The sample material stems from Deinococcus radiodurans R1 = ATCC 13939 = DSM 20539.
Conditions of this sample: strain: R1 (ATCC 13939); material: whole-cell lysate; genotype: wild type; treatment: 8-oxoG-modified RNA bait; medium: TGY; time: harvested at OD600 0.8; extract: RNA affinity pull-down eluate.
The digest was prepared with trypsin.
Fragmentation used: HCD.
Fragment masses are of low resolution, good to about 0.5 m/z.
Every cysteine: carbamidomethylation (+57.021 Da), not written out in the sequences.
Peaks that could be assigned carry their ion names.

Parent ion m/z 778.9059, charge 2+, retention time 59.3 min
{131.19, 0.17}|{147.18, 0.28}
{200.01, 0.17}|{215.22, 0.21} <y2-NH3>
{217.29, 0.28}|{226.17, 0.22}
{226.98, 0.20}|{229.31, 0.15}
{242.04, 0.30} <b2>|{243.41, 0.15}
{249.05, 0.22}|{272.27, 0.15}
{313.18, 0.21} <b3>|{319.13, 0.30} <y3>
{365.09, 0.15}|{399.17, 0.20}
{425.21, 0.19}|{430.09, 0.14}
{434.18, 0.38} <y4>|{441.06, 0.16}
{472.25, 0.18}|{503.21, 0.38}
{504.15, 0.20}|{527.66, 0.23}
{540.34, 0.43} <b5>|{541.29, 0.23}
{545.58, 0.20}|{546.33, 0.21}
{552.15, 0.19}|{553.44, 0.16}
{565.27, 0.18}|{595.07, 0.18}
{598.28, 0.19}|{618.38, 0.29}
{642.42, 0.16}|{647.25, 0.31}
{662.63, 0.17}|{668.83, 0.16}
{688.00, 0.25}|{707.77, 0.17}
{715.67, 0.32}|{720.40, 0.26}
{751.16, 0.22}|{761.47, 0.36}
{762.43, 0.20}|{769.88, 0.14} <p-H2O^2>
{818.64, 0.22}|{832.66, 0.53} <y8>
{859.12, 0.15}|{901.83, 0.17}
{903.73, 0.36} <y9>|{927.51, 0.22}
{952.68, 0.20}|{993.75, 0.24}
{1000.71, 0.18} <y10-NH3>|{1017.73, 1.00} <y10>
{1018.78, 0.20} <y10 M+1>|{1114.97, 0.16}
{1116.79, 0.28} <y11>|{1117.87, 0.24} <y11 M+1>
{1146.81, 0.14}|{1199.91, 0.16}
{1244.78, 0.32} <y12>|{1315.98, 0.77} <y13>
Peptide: LQAQVNAGELVDSGR
Match confidence: very strong, 99%
Modifications: none
Elemental formula: C64H109N21O24
Precursor error: +1.2 ppm
Backbone bonds with an ion: 8 of 14
Protein: DUF4403 family protein (DR_2599, Q9RR95)
Protein positions: 462-476